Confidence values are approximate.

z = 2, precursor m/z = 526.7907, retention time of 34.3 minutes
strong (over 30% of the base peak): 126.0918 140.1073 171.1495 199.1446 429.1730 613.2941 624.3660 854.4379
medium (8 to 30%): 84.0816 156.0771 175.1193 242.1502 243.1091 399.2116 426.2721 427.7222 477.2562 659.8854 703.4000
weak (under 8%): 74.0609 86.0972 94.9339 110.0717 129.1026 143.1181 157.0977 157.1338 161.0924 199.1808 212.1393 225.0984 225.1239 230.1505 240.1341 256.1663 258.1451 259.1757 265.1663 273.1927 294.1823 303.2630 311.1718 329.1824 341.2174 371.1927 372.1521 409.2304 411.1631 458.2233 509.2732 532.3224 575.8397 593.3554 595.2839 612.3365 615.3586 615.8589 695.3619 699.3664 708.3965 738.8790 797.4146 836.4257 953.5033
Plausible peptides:
* VVGK[Propionyl]K[Propionyl]GESH (confidence 0.90)
Precursor error: +0.6 ppm; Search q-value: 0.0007; Protein match: Thioredoxin-like protein 1 (TXNL1, O43396); Protein positions: 281-289; Species: Homo sapiens; Stretches of unproven order: none
Labelled peaks:
156.08  y1
243.11  y2
372.15  y3
429.17  y4
613.29  y5
797.41  y6
399.21  y6 2+
854.44  y7
427.72  y7 2+
953.50  y8
477.26  y8 2+
199.14  b2
256.17  b3
341.22  b6 2+
225.10  y2-H2O
411.16  y4-H2O
595.28  y5-H2O
836.43  y7-H2O
171.15  a2
129.10  internal-VG-CO
157.10  internal-VG
242.15  internal-GK[Propionyl]
371.19  internal-K[Propionyl]GE
426.27  internal-GK[Propionyl]K[Propionyl]
458.22  internal-K[Propionyl]GES
110.07  immonium H

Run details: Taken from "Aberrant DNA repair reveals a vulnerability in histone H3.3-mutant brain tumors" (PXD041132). Species sampled: Homo sapiens. Experimental condition: strain: U2OS; material: cells (histone gel bands from total extract). The peptides come from proteins digested with trypsin. Instrument: Q Exactive HF, HCD.